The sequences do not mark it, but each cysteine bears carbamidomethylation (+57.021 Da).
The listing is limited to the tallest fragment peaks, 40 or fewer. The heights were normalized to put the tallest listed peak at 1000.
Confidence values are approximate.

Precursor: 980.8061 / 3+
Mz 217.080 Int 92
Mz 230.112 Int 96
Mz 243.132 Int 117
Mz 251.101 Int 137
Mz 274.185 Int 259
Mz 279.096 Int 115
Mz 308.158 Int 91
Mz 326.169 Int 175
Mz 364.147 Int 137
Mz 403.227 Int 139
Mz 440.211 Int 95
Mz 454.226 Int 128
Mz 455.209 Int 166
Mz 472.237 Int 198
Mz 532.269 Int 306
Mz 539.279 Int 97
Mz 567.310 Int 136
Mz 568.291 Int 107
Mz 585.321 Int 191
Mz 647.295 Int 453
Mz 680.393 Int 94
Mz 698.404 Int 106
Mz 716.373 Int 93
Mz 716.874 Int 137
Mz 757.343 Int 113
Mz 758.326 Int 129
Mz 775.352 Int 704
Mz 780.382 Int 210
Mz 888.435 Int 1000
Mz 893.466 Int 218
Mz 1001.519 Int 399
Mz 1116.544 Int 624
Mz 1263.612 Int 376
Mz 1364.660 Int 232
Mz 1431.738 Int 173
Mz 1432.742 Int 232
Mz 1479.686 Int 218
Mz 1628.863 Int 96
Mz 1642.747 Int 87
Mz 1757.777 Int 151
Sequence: QTLEILNNTGVDYDTFDILQDEEVR
Assignment confidence: 99%
Modifications: none; Molecular formula: C127H198N32O48; Calculated monoisotopic mass: 2939.4036 Da; Precursor error: -2.4 ppm; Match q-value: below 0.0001; Protein: Glutaredoxin 3 (GLRX3, A0A671W679); Location: 75-99; Organism: Sparus aurata; Neutral mass: 2939.396 Da; Order not fixed by the main ion series: Q1-T2, L3-E4, N7-V11, V24-R25
Peak labels: DT internal (217.080); b2 (230.112); LE internal (243.132); DY-CO internal (251.101); y2 (274.185); DY internal (279.096); b3-NH3 (326.169); DTF internal (364.147); y3 (403.227); b4-H2O (454.226); b4-NH3 (455.209); b4 (472.237); y4 (532.269); b5-H2O (567.310); b5-NH3 (568.291); b5 (585.321); y5 (647.295); b6-H2O (680.393); b6 (698.404); y6-H2O (757.343); y6-NH3 (758.326); y6 (775.352); y7 (888.435); y8 (1001.519); y9 (1116.544); y10 (1263.612); y11 (1364.660); y12 (1479.686); y13 (1642.747); y14 (1757.777)

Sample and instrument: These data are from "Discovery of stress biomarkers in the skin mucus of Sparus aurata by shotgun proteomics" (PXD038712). Organism of origin: Sparus aurata. Sample details: material: skin mucus; treatment: hypoxia. Enzyme used for proteolysis: trypsin. These spectra were measured on Q Exactive.